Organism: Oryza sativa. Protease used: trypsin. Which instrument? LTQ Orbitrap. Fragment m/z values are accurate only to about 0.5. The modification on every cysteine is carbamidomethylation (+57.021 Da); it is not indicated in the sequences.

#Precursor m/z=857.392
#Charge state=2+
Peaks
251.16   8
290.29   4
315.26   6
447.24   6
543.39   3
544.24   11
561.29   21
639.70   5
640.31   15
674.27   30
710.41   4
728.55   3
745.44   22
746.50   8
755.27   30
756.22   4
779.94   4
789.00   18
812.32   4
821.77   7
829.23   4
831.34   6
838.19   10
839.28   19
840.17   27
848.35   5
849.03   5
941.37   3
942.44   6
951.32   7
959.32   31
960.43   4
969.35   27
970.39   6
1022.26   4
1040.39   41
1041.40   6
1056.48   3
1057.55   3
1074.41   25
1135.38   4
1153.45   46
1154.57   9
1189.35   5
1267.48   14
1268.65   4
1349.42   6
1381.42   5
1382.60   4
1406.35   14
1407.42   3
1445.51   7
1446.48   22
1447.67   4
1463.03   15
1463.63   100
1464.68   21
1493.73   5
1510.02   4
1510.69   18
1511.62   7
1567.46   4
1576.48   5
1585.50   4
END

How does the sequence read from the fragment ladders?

The precursor at m/z 857.392, charge 2+, has a neutral mass of 1712.769 Da.

Here is the y series, read from the C-terminus and starting from water plus a proton (19.018):
y? 447.24: +428.22 = an open gap
y? 561.29: +114.05 = N
y? 674.27: +112.98 = L/I
y? 745.44: +71.17 = A
y? 959.32: +213.88 = possibly D + V, or L/I + T (order not shown)
y? 1074.41: +115.09 = D
y? 1189.35: +114.94 = D
y? 1349.42: +160.07 = C(+57.02)
y? 1406.35: +56.93 = G
y? 1463.63: +57.28 = G
y? 1576.48: +112.85 = L/I
Remainder from the last y ion to MH+: 137.30 = H

The b series goes from the N-terminus, and its starting value is a proton (1.007):
b2 251.16: +250.15 = possibly H + L/I, or S + Y (order not shown)
b? 640.31: +389.15 = an open gap
b? 755.27: +114.96 = D
b? 969.35: +214.08 = possibly D + V, or L/I + T (order not shown)
b? 1040.39: +71.04 = A
b? 1153.45: +113.06 = L/I
b? 1267.48: +114.03 = N
b? 1381.42: +113.94 = N
b? 1510.69: +129.27 = E
b? 1567.46: +56.77 = G
From the last b ion to the whole peptide (MH+ - H2O): 128.31 = K/Q

Partial sequence: HLGGCDD<gap 214.08>ALNNEG(K/Q). Mass does not tell L from I, so L stands for either.

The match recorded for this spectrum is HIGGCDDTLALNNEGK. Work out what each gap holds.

214.08 = TL (calculated 214.132)
The whole peptide comes to 1712.779 Da, against 1712.769 measured.

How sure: very strong
Ion assignments:
mz,ion
1463.63,y14
1153.45,b11
1040.39,b10
959.32,y9
755.27,b7
674.27,y6
969.35,b9
1074.41,y10
1446.48,y14-NH3
745.44,y7
561.29,y5
1464.68,y14 iso1
789.00,y15(2+)
1510.69,b14
640.31,b6
1267.48,b12
1406.35,y13
544.24,y5-NH3
838.19,b8-H2O
1154.57,b11 iso1
251.16,b2
746.50,y7 iso1
1511.62,b14 iso1
1445.51,y14-H2O
951.32,b9-H2O
942.44,y9-NH3
1041.40,b10 iso1
970.39,b9 iso1
1349.42,y12
447.24,y4
315.26,y3-H2O
1381.42,b13
848.35,parent-H2O(2+)
1576.48,y15
1493.73,b14-NH3
1189.35,y11
1447.67,y14-NH3 iso1
756.22,b7 iso1
1268.65,b12 iso1
1135.38,b11-H2O
1567.46,b15
1022.26,b10-H2O
960.43,y9 iso1
1382.60,b13 iso1
290.29,b3-H2O
1407.42,y13 iso1
1056.48,y10-H2O